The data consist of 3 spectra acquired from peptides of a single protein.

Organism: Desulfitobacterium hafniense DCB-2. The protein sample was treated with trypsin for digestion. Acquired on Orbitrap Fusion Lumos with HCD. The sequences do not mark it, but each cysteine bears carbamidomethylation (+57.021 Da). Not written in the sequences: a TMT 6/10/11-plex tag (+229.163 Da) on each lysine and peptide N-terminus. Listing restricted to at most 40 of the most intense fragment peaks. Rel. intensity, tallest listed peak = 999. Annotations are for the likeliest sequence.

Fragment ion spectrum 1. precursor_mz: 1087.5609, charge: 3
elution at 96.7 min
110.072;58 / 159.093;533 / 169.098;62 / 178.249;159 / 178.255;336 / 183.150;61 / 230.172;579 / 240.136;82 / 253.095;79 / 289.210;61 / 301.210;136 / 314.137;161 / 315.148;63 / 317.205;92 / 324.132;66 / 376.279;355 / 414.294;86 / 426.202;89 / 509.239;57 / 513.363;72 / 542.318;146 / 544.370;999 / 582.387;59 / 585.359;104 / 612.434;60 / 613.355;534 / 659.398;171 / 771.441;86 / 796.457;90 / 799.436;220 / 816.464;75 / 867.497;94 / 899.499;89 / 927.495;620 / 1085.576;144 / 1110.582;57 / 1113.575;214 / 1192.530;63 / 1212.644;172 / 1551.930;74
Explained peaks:
376.279 → y1 +K
544.370 → y3 +PA
659.398 → y4 +D
796.457 → y5 +H
867.497 → y6 +A
1110.582 → y8 +QD
317.205 → b1 +S
542.318 → b4 +PAG
613.355 → b5 +A
799.436 → b6 +W
927.495 → b7 +Q
1113.575 → b8 +W
1212.644 → b9 +V
289.210 → a1
585.359 → a5
771.441 → a6
899.499 → a7
1085.576 → a8
169.098 → PA internal
240.136 → PAA internal
253.095 → HD internal
314.137 → PTD internal
315.148 → WQ internal
324.132 → DAH internal
426.202 → PAAAD internal
110.072 → Imm-H
159.093 → Imm-W
230.172 → cleaved tag
Shortlist:
* SPAGAWQWVPTDPAAADTVQDAHDPAK	high, 99%

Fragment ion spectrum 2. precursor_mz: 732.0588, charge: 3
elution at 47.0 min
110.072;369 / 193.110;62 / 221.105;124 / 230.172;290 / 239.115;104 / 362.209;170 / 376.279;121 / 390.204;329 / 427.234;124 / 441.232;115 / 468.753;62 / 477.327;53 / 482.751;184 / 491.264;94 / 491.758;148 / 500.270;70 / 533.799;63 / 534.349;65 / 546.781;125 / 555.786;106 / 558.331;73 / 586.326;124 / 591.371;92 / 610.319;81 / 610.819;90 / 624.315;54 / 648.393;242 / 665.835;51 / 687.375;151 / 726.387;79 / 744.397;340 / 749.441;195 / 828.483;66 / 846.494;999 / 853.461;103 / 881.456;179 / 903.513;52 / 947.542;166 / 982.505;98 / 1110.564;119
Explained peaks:
376.279 → y1 +K
477.327 → y2 +T
534.349 → y3 +G
591.371 → y4 +G
648.393 → y5 +G
749.441 → y6 +T
846.494 → y7 +P
947.542 → y8 +T
390.204 → b1 +C
586.326 → b3 +PV
687.375 → b4 +T
744.397 → b5 +G
881.456 → b6 +H
441.232 → b6^2
982.505 → b7 +T
491.758 → b7^2
1110.564 → b8 +Q
555.786 → b8^2
624.315 → b9^2 +H
828.483 → y7-18
533.799 → y9-18^2
482.751 → b7-18^2
546.781 → b8-18^2
665.835 → b10-18^2
362.209 → a1
558.331 → a3
853.461 → a6
726.387 → prec-17^3
221.105 → HT-18 internal
239.115 → HT internal
110.072 → Imm-H
230.172 → cleaved tag
Shortlist:
* CPVTGHTQHTPTGGGTK	high, 99%

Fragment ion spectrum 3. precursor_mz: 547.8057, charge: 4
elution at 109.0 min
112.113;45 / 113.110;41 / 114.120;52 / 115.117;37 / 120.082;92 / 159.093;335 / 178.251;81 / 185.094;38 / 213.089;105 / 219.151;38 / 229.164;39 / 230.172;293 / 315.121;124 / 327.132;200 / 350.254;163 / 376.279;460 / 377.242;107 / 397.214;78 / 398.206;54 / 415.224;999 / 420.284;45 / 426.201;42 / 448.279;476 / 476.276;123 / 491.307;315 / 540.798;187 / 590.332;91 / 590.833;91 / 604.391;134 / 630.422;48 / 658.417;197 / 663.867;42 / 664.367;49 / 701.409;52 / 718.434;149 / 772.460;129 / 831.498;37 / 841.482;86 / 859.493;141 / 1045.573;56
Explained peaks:
376.279 → y1 +K
491.307 → y2 +D
604.391 → y3 +L
718.434 → y4 +N
377.242 → b1 +F
448.279 → b2 +A
658.417 → b4 +PL
772.460 → b5 +N
859.493 → b6 +S
1045.573 → b7 +W
701.409 → y4-17
841.482 → b6-18
420.284 → a2
630.422 → a4
831.498 → a6
185.094 → PD-28 internal
213.089 → PD internal
327.132 → PDN internal
426.201 → PDNV internal
120.082 → Imm-F
159.093 → Imm-W
230.172 → cleaved tag
Shortlist:
* FAPLNSWPDNVNLDK	high, 99%

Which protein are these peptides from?
Catalase-peroxidase (katG, Q24YU1).

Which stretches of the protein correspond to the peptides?
CPVTGHTQHTPTGGGTK (6-22), FAPLNSWPDNVNLDK (117-131), SPAGAWQWVPTDPAAADTVQDAHDPAK (335-361).

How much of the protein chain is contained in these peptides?
The coverage comes to 59 of 730 residues, or 8%.